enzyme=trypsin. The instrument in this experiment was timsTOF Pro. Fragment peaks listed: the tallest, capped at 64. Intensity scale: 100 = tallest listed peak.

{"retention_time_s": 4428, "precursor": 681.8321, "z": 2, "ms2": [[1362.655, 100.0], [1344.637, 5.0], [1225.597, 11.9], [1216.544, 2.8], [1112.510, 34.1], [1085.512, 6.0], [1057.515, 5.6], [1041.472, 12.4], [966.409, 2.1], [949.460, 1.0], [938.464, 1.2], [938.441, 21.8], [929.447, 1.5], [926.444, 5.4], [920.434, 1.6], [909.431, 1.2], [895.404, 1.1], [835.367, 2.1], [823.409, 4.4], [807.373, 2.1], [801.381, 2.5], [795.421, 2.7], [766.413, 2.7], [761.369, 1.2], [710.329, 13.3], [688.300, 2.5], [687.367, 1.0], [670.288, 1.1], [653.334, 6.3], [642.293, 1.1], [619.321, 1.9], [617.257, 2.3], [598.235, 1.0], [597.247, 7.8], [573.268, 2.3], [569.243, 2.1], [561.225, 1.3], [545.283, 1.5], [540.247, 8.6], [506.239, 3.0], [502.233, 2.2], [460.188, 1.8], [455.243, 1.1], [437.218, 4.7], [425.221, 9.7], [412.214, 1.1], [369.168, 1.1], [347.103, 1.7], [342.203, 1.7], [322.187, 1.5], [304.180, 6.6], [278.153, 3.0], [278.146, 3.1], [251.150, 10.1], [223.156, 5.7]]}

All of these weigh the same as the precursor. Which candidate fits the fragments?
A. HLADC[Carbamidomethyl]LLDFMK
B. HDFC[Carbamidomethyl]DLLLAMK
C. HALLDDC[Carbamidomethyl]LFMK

A fits best. Looking at matched b and y ions, we get 19 for A, 4 for B and 8 for C.

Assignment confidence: 99%
Peak annotations:
m/z 223.156: a2
m/z 251.150: b2
m/z 278.153: y2
m/z 304.180: b3-18
m/z 322.187: b3
m/z 342.203: int(LLD)
m/z 347.103: int(ADC[Carbamidomethyl])
m/z 412.214: b7(2+)
m/z 425.221: y3
m/z 437.218: b4
m/z 460.188: int(LADC[Carbamidomethyl])
m/z 502.233: int(DC[Carbamidomethyl]LL)
m/z 540.247: y4
m/z 597.247: b5
m/z 653.334: y5
m/z 710.329: b6
m/z 766.413: y6
m/z 795.421: a7
m/z 823.409: b7
m/z 909.431: y7-17
m/z 920.434: b8-18
m/z 926.444: y7
m/z 938.441: b8
m/z 1041.472: y8
m/z 1057.515: a9
m/z 1085.512: b9
m/z 1112.510: y9
m/z 1216.544: b10
m/z 1225.597: y10
m/z 1362.655: prec